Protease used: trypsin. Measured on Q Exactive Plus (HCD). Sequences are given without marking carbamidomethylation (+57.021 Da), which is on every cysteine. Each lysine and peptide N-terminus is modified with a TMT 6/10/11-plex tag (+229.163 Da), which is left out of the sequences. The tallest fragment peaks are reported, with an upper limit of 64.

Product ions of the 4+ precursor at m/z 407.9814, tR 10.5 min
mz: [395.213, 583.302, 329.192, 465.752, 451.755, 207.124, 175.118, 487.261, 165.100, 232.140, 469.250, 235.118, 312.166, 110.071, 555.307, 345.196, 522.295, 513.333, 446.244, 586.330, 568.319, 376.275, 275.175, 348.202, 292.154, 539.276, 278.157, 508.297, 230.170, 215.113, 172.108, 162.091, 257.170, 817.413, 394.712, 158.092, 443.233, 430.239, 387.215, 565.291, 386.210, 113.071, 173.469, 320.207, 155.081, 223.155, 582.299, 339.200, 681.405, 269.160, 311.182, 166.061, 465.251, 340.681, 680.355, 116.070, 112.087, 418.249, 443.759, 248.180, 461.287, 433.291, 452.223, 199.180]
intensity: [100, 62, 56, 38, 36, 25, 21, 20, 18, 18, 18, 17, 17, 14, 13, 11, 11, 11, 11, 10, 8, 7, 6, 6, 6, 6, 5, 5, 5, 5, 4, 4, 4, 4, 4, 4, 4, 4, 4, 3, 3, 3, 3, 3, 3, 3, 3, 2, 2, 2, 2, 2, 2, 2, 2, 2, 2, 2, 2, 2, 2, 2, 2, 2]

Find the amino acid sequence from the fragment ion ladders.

Taking the precursor at m/z 407.9814 with its charge of 4+, we get a neutral mass of 1627.896 Da.

The y series is read from the C-terminus and starts from water plus a proton (19.018):
y1 175.118: +156.100 = R
y2 232.140: +57.022 = G
y3 329.192: +97.052 = P
y4 430.239: +101.047 = T
y5 487.261: +57.022 = G
y6 586.330: +99.069 = V
The last y ion falls 1042.57 short of MH+, which corresponds to an open gap

Beginning at a proton (1.007), read the b ions from the N-terminus:
b1 345.196: +344.189 = D with the terminal +229.16
b2 446.244: +101.048 = T
b3 583.302: +137.058 = H
b4 680.355: +97.053 = P
b5 817.413: +137.058 = H

Joining the ladders at b 817.413 and y 586.330: 226.17 = maybe L/I + L/I

These singly charged ions give only part of the sequence: DTHPH[226.17]VGTPGR.

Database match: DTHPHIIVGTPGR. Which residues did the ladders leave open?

226.17: II, 226.168 by calculation
The peptide's calculated mass is 1627.900 Da.

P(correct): 0.99
Peak identities:
b3 583.302
y3 329.192
b6^2 465.752
internal-HP-CO 207.124
y1 175.118
y5 487.261
y3^2 165.100
y2 232.140
y5-H2O 469.250
internal-HP 235.118
y3-NH3 312.166
H immonium 110.071
a3 555.307
b1 345.196
b7^2 522.295
b2 446.244
y6 586.330
y6-H2O 568.319
internal-PHI 348.202
b3^2 292.154
cleaved tag 230.170
y2-NH3 215.113
b5 817.413
y1-NH3 158.092
y4 430.239
b3-H2O 565.291
internal-PG 155.081
y7-H2O 681.405
y3-H2O 311.182
b4^2 340.681
b4 680.355
R-NH3 immonium 112.087
a2 418.249
internal-PHII 461.287